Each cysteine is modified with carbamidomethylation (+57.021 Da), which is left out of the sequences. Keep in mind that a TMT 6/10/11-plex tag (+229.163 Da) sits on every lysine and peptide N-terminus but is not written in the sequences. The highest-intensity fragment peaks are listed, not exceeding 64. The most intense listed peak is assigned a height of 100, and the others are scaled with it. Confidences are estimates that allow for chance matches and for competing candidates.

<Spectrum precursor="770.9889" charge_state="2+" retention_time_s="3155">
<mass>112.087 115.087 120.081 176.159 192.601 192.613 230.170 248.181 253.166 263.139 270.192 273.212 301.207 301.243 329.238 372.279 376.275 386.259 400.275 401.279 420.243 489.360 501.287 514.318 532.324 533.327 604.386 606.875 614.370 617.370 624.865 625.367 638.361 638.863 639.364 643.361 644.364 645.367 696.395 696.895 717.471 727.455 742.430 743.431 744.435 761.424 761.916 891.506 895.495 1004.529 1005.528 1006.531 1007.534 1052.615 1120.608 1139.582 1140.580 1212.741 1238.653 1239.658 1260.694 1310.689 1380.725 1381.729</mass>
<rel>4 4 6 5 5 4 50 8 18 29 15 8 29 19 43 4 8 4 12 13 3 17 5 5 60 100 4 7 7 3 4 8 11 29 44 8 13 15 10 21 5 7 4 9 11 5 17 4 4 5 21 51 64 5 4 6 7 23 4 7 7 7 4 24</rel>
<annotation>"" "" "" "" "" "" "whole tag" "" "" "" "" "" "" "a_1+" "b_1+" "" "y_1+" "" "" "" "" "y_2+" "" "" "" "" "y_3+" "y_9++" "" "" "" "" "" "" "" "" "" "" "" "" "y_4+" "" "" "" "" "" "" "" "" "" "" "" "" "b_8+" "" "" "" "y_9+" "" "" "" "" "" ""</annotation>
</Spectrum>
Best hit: VPGVEILDIK - 0.90
Elemental formula: C66[13C]8H127N13[15N]2O19
Calculated monoisotopic mass: 1539.9642 Da
Precursor mass error: -0.6 ppm
Intensity explained: 19%
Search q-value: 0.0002
Protein's organism: Oceanidesulfovibrio marinus
Order taken from the database: P2-I6

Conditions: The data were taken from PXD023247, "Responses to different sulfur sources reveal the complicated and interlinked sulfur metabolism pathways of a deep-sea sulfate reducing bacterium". Taxon: Oceanidesulfovibrio marinus. The sample: run type: fraction series; strain: CS1; material: cells. The proteins had been digested by trypsin. These are HCD spectra acquired on Q Exactive Plus.